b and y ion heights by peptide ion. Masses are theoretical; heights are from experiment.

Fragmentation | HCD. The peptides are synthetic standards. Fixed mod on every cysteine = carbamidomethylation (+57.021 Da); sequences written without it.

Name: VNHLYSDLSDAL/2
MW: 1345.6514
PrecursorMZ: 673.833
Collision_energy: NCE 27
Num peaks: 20
132.102 49 y1
203.139 80 y2
214.119 3 b2
318.166 11 y3
351.178 27 b3
405.198 9 y4
415.196 25 b7++
464.262 40 b4
471.738 41 b8++
515.254 21 b9++
518.282 3 y5
572.767 100 b10++
608.286 27 b11++
627.325 50 b5
714.357 16 b6
829.384 83 b7
942.468 63 b8
1029.500 24 b9
1144.527 86 b10
1215.564 42 b11

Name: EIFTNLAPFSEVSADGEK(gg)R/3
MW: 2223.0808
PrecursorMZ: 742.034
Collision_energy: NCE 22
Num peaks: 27
175.119 3 y1
243.134 23 b2
359.678 4 y5++
390.202 6 b3
395.196 3 y6++
417.257 3 y2
438.712 9 y7++
488.246 11 y8++
491.250 5 b4
546.299 4 y3
596.284 3 y10++
603.321 10 y4
605.293 4 b5
669.818 7 y11++
718.348 100 y5
753.863 60 y13++
789.385 20 y6
810.405 18 y14++
867.426 20 y15++
876.417 33 y7
917.950 17 y16++
975.485 8 y8
991.484 21 y17++
1033.535 5 b9
1104.528 5 y9
1191.560 5 y10
1435.681 9 y12

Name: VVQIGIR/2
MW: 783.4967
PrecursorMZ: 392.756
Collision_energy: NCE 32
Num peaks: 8
175.119 34 y1
199.144 14 b2
288.203 5 y2
327.203 6 b3
345.224 35 y3
458.309 41 y4
586.367 100 y5
685.436 21 y6

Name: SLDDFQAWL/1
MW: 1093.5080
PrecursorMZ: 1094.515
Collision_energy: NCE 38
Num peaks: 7
201.123 100 b2
316.150 48 b3
318.181 10 y2
431.177 59 b4
578.246 10 b5
706.304 3 b6
777.341 4 b7

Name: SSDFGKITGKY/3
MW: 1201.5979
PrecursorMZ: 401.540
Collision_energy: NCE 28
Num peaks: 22
175.071 57 b2
182.081 38 y1
234.626 2 y4++
290.098 13 b3
291.168 4 y5++
310.176 15 y2
355.216 6 y6++
367.198 22 y3
383.727 25 y7++
437.167 2 b4
457.261 94 y8++
468.245 53 y4
494.188 4 b5
511.269 1 b10++
514.774 100 y9++
558.290 80 y10++
581.329 38 y5
622.283 4 b6
709.424 9 y6
735.367 2 b7
766.446 50 y7
913.514 11 y8

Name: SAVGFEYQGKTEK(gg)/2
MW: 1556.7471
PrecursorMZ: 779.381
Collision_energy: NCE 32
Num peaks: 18
159.076 49 b2
258.145 27 b3
261.156 55 y1
315.166 33 b4
390.198 7 y2
462.235 7 b5
491.246 18 y3
591.277 6 b6
619.341 24 y4
676.362 100 y5
700.346 7 y11++
804.421 26 y6
967.484 89 y7
1096.527 66 y8
1168.563 7 b11
1243.595 27 y9
1297.606 17 b12
1300.617 81 y10

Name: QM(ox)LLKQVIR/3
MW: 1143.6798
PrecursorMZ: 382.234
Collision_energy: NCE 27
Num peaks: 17
175.119 35 y1
194.139 2 y3++
258.169 4 y4++
276.101 7 b2
288.203 50 y2
322.216 43 y5++
378.758 29 y6++
387.271 87 y3
389.185 9 b3
435.300 49 y7++
502.269 5 b4
508.818 9 y8++
515.330 100 y4
630.364 5 b5
643.425 34 y5
756.509 8 y6
869.593 1 y7

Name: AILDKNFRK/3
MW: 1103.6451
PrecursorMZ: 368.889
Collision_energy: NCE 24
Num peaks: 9
185.128 9 b2
346.714 17 y5++
404.227 16 y6++
450.282 2 y3
460.769 100 y7++
517.311 12 y8++
564.325 5 y4
692.420 2 y5
807.447 2 y6

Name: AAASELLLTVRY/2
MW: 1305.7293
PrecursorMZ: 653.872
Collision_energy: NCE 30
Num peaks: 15
143.081 49 b2
214.119 24 b3
301.151 15 b4
338.182 23 y2
430.193 14 b5
437.251 18 y3
538.298 69 y4
543.277 24 b6
651.382 89 y5
656.361 16 b7
764.466 100 y6
877.551 64 y7
1006.593 32 y8
1093.625 43 y9
1164.662 27 y10

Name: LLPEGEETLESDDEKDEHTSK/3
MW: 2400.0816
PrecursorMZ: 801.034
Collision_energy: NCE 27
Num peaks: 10
227.175 19 b2
487.233 3 y8++
601.294 3 y5
645.776 3 y11++
817.363 3 y14++
881.884 6 y15++
974.916 32 y17++
1039.438 16 y18++
1087.964 94 y19++
1088.485 100 y9

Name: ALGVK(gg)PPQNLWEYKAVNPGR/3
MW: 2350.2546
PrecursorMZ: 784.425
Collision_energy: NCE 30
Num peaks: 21
175.119 1 y1
185.128 3 b2
242.150 9 b3
329.193 3 y3
341.218 2 b4
443.236 3 y4
517.275 1 y9++
542.305 2 y5
583.356 7 b5
613.342 7 y6
723.878 1 y12++
741.437 3 y7
787.907 2 y13++
836.434 13 y14++
884.960 100 y15++
904.500 4 y8
905.486 1 b15++
1006.029 9 y16++
1219.622 2 y10
1332.706 1 y11
1446.749 1 y12

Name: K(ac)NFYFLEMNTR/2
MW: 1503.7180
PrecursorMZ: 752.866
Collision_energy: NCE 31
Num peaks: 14
175.119 5 y1
276.167 4 y2
285.156 66 b2
390.210 10 y3
432.224 51 b3
521.250 29 y4
595.287 5 b4
650.293 36 y5
742.356 2 b5
763.377 52 y6
910.445 100 y7
1073.508 85 y8
1220.577 77 y9
1334.620 27 y10

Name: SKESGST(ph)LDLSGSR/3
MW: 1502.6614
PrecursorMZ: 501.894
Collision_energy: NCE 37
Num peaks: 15
173.092 2 b3++
175.119 20 y1
216.134 12 b2
260.148 1 y5++
262.151 4 y2
319.172 32 y3
345.177 5 b3
406.204 100 y4
432.209 4 b4
489.230 8 b5
519.289 49 y5
576.262 4 b6
634.315 49 y6
747.400 4 y7
985.387 2 b9

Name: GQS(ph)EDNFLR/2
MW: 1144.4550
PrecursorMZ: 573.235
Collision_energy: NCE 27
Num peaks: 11
175.119 45 y1
186.087 90 b2
288.203 36 y2
353.086 10 b3
435.271 32 y3
544.724 7 y8++
549.314 48 y4
597.155 4 b5
664.341 76 y5
793.384 97 y6
960.382 100 y7